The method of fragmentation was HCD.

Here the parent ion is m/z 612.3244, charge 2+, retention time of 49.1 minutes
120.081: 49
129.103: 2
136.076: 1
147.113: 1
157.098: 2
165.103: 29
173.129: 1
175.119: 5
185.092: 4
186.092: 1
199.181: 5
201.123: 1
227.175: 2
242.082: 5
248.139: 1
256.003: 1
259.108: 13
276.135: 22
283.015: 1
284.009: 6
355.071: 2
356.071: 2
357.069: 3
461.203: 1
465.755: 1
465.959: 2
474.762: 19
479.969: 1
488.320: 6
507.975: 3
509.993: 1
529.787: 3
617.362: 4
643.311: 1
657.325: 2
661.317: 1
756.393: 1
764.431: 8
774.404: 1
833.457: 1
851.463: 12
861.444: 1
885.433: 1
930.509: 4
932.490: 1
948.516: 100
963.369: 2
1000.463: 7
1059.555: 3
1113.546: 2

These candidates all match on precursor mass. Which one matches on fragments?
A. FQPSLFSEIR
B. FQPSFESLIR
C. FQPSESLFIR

Answer: B (FQPSFESLIR). Count the b and y ions that match: 6 for A, 8 for B and 6 for C.

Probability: 99%
Fragment annotation: y8 (948.52), Imm-F (120.08), b2 (276.14), y8 2+ (474.76), b2-NH3 (259.11), y7 (851.46), y6 (764.43), y4 (488.32), internal-LI-CO (199.18), y1 (175.12), y5 (617.36), internal-PS (185.09), y8-H2O (930.51), y9-NH3 (1059.56), y9-H2O 2+ (529.79), internal-PS-CO (157.10), internal-LI (227.18), a2 (248.14), internal-PSFE (461.20), y7-H2O (833.46), internal-PSFESL (661.32), y8-H2O 2+ (465.76), internal-SL-CO (173.13), internal-SL (201.12)